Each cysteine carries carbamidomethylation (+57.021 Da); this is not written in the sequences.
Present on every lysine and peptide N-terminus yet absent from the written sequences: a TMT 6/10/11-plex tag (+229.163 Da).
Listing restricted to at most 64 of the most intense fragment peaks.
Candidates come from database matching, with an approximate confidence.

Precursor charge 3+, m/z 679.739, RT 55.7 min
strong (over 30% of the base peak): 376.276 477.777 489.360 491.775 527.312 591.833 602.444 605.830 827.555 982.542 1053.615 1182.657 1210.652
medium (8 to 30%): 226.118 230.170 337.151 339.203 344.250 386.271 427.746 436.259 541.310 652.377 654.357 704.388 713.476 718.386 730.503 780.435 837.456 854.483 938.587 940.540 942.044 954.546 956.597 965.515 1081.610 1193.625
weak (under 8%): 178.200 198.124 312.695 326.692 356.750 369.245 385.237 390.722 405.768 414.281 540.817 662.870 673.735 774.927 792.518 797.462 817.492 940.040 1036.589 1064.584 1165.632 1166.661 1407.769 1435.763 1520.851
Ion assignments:
| m/z | ion |
|---|---|
| 198.124 | int(PQ-CO) |
| 226.118 | int(PQ) |
| 230.170 | intact tag |
| 326.692 | b(3)-NH3++ |
| 339.203 | int(PQL) |
| 376.276 | y(1) |
| 386.271 | b(1) |
| 390.722 | b(4)-NH3++ |
| 405.768 | y(5)-NH3++ |
| 414.281 | y(5)++ |
| 427.746 | b(5)++ |
| 489.360 | y(2) |
| 491.775 | b(6)++ |
| 541.310 | b(7)++ |
| 602.444 | y(3) |
| 605.830 | b(8)++ |
| 652.377 | b(3)-NH3 |
| 654.357 | b(9)++ |
| 673.735 | precursor-H2O+++ |
| 713.476 | y(4)-NH3 |
| 718.386 | b(10)++ |
| 730.503 | y(4) |
| 774.927 | b(11)++ |
| 780.435 | b(4)-NH3 |
| 797.462 | b(4) |
| 827.555 | y(5) |
| 837.456 | b(5)-NH3 |
| 854.483 | b(5) |
| 938.587 | y(6)-H2O |
| 954.546 | a(6) |
| 956.597 | y(6) |
| 965.515 | b(6)-NH3 |
| 982.542 | b(6) |
| 1053.615 | a(7) |
| 1064.584 | b(7)-NH3 |
| 1081.610 | b(7) |
| 1182.657 | a(8) |
| 1193.625 | b(8)-NH3 |
| 1210.652 | b(8) |
| 1407.769 | a(10) |
| 1435.763 | b(10) |
Candidate: RPWQGQVEPQLLK
Reliability: confident
Modifications: only the fixed ones; Elemental formula: C88[13C]8H155N23[15N]2O23; Calculated monoisotopic mass: 2036.1937 Da; Share of listed intensity explained: 79%; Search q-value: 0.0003; From protein: Galactose-1-phosphate uridylyltransferase (Galt, Q03249); Position in protein: 51-63; Protein's organism: Mus musculus; Measured neutral mass: 2036.195 Da

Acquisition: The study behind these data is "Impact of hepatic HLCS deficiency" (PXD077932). The sample is from Mus musculus. Digestion: trypsin. Fragmentation by HCD; spectra measured on Orbitrap Fusion Lumos.